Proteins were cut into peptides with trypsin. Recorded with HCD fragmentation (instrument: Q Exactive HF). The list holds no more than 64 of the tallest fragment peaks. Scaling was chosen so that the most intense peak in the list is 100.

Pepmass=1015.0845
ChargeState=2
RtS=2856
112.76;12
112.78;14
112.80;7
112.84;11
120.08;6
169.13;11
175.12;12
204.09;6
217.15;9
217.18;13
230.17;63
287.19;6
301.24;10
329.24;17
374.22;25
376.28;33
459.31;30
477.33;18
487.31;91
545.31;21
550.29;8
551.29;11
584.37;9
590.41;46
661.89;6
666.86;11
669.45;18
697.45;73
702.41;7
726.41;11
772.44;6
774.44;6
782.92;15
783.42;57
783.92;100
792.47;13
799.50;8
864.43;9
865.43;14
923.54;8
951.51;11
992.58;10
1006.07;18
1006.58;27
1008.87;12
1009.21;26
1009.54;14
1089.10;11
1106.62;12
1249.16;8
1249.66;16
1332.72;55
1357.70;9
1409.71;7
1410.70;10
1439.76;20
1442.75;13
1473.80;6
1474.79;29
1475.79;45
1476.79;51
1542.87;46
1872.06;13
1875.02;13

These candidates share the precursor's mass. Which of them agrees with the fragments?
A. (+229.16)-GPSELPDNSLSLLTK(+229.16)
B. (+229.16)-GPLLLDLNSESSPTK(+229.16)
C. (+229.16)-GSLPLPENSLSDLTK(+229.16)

Which one? C, (+229.16)-GSLPLPENSLSDLTK(+229.16).

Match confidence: confident
Fragment ions:
376.28: y1
477.33: y2
590.41: y3
792.47: y5
992.58: y7
1106.62: y8
1332.72: y10
666.86: y10²⁺
1542.87: y12
287.19: b1
374.22: b2
487.31: b3
584.37: b4
697.45: b5
923.54: b7
1439.76: b12
459.31: a3
669.45: a5
1006.07: prec-H2O²⁺
1006.58: prec-NH3²⁺
230.17: tag ion